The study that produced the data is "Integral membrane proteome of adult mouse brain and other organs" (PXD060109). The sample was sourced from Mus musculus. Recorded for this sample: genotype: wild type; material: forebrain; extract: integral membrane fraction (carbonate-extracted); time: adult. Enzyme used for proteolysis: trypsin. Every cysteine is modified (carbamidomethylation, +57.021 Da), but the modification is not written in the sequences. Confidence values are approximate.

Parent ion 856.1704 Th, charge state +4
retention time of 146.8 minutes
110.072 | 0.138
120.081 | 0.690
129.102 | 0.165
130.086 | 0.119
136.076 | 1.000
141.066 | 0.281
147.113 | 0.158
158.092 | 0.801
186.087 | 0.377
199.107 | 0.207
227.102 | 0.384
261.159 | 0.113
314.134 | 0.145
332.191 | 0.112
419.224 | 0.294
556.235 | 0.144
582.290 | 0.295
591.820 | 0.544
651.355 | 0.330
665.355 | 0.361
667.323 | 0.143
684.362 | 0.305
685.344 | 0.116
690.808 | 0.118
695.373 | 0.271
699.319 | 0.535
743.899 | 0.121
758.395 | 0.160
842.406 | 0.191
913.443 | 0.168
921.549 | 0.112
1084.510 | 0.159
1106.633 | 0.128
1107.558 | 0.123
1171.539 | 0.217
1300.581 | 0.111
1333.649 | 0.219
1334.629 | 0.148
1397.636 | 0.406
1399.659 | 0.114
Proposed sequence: NAPSLLIHFINM[Oxidation]FLFSYPESGNAM[Oxidation]LYSGQK, probable, 90%
Molecular formula: C157H233N37O45S2 | Share of listed intensity explained: 75% | Backbone bonds with an ion: 14 of 29 | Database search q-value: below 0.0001 | Taxon: Mus musculus | Neutral mass: 3420.652 Da | Order not shown by the fragments: N1-A2, P3-I10, N11-M12, F13-Y17, G21-N22, G28-Q29
Annotation: 110.072 = imm H, 120.081 = imm F, 129.102 = y(1)-H2O, 130.086 = y(1)-NH3, 136.076 = imm Y, 147.113 = y(1), 158.092 = a(2), 186.087 = b(2), 199.107 = internal PE-CO, 227.102 = internal PE, 261.159 = internal FI, 314.134 = internal PES, 332.191 = y(3), 419.224 = y(4), 556.235 = internal PESGNA, 582.290 = y(5), 667.323 = y(13)-CH4SO^2+, 684.362 = b(12)^2+, 690.808 = y(13)-NH3^2+, 695.373 = y(6), 699.319 = y(13)^2+, 842.406 = y(7), 913.443 = y(8), 1084.510 = y(10), 1106.633 = b(10), 1171.539 = y(11), 1300.581 = y(12), 1397.636 = y(13)